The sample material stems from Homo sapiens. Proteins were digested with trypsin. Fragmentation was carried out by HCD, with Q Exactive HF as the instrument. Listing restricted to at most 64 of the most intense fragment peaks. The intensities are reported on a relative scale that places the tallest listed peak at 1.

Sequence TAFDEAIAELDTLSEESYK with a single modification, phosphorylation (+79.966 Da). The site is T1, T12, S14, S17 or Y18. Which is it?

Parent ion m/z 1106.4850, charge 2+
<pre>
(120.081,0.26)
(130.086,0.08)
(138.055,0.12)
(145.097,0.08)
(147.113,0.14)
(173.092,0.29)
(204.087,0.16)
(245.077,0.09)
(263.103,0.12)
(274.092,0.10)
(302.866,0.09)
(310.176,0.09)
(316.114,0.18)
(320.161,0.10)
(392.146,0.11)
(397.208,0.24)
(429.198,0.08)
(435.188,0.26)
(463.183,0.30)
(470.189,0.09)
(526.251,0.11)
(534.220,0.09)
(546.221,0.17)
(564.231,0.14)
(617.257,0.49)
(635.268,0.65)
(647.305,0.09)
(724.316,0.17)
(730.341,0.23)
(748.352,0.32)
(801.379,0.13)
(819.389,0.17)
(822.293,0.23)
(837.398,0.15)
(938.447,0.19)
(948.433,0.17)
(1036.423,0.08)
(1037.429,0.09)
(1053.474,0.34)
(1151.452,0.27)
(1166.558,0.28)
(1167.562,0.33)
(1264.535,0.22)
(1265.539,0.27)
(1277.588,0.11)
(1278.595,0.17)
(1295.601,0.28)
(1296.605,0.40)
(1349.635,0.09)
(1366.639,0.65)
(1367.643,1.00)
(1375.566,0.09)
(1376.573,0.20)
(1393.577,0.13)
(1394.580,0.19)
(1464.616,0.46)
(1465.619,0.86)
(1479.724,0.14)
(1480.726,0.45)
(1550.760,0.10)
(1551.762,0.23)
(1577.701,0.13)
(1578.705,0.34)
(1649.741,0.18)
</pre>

Site assignment: S14 (TAFDEAIAELDTLS[Phospho]EESYK). The signal assigned to y6 at 822.293 and b12 at 1277.588 is compatible with S14 and not with T12. What is seen for y3 at 397.208 and y4 at 526.251 fits S14 and does not fit S17. There is a fit between y2 at 310.176, y3 at 397.208 and y4 at 526.251 and S14, and none between y2 at 310.176, y3 at 397.208 and y4 at 526.251 and Y18.

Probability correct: 95%
Marked peaks:
mz,ion
120.081,imm. F
130.086,y1-NH3
145.097,a2
147.113,y1
173.092,b2
245.077,internal-DE
263.103,internal-FD
310.176,y2
316.114,internal-DEA
320.161,b3
392.146,internal-FDE
397.208,y3
429.198,internal-DEAI
435.188,b4
463.183,internal-AFDE
526.251,y4
546.221,b5-H2O
564.231,b5
617.257,b6-H2O
635.268,b6
724.316,y6-H3PO4
730.341,b7-H2O
748.352,b7
801.379,b8-H2O
819.389,b8
822.293,y6
837.398,y7-H3PO4
938.447,y8-H3PO4
948.433,b9
1036.423,y8
1037.429,y8 13C
1053.474,y9-H3PO4
1151.452,y9
1166.558,y10-H3PO4
1167.562,y10-H3PO4 13C
1264.535,y10
1265.539,y10 13C
1277.588,b12
1278.595,b12 13C
1295.601,y11-H3PO4
1296.605,y11-H3PO4 13C
1366.639,y12-H3PO4
1367.643,y12-H3PO4 13C
1375.566,y11-H2O
1393.577,y11
1394.580,y11 13C
1464.616,y12
1479.724,y13-H3PO4
1550.760,y14-H3PO4
1577.701,y13